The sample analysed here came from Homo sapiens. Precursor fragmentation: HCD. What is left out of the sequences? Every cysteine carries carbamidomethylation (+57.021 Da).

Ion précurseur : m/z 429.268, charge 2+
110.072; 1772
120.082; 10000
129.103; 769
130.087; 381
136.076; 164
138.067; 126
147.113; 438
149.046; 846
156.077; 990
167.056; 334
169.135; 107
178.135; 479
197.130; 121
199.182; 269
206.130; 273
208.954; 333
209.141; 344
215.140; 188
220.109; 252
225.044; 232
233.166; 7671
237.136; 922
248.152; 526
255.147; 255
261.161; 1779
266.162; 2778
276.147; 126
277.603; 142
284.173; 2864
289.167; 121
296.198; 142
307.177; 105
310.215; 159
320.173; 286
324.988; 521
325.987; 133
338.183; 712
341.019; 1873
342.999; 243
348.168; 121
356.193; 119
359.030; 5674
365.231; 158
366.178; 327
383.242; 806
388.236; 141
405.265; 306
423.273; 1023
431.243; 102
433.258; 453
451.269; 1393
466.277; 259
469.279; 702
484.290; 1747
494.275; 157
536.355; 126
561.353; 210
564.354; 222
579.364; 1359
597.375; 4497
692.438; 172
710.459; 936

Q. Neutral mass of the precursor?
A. Result 856.521 Da; calc: (m/z − 1.00728) × 2.

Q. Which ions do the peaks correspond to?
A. 147.113 [y1], 284.173 [y2], 383.242 [y3], 484.290 [y4], 597.375 [y5], 710.459 [y6], 261.161 [b2], 129.103 [y1-H2O], 130.087 [y1-NH3], 266.162 [y2-H2O], 365.231 [y3-H2O], 466.277 [y4-H2O], 579.364 [y5-H2O], 233.166 [a2], 197.130 [LT-H2O internal], 209.141 [VH-CO internal], 215.140 [LT internal], 237.136 [VH internal], 320.173 [TVH-H2O internal], 338.183 [TVH internal], 451.269 [LTVH internal], 110.072 [imm H], 120.082 [imm F]

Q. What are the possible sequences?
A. FLLTVHK
Estimated confidence: 0.99

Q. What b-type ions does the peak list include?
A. b2.

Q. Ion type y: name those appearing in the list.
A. y1, y2, y3, y4, y5 and y6.

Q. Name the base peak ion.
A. The peak at m/z 120.082 is the ion imm F, which here means the immonium ion of phenylalanine.